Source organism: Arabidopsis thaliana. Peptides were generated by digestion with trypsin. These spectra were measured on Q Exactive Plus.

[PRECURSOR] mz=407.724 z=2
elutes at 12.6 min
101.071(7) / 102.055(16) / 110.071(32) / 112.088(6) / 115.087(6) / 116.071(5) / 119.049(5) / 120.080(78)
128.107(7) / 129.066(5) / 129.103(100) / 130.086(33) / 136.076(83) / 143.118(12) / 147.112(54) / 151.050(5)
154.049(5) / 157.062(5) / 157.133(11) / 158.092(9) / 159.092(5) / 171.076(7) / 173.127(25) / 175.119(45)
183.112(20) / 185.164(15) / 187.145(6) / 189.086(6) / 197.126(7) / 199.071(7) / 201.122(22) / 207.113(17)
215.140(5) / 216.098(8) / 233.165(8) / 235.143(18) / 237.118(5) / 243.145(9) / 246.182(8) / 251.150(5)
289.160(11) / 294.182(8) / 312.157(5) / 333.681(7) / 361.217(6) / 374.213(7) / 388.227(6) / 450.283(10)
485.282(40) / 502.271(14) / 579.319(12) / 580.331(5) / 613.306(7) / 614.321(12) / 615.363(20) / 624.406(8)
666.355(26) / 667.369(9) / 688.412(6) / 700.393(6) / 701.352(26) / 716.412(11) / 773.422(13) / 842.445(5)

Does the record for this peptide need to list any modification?
No, none.

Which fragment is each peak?
y1 175.119, y5 485.282, y7 701.352, a2 173.127, b2 201.122, b2-H2O 183.112, E immonium 102.055, y6 614.321, y3 289.160, y5²⁺ 243.145, y1-NH3 158.092, R-NH3 immonium 112.088, y4 388.227, b3-H2O 312.157

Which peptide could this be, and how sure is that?
ISEPVGGR
Confidence: secure, 99%

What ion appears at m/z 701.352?
m/z 701.352 is labelled y7, which refers to the last 7 residues (SEPVGGR), charge 1+.

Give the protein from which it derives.
Uncharacterized protein (C24_LOCUS16211, A0A5S9XMB3), residues 126 to 133; the same sequence is also encoded elsewhere (other genes: 6).

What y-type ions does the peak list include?
y1, y3, y4, y5, y6 and y7.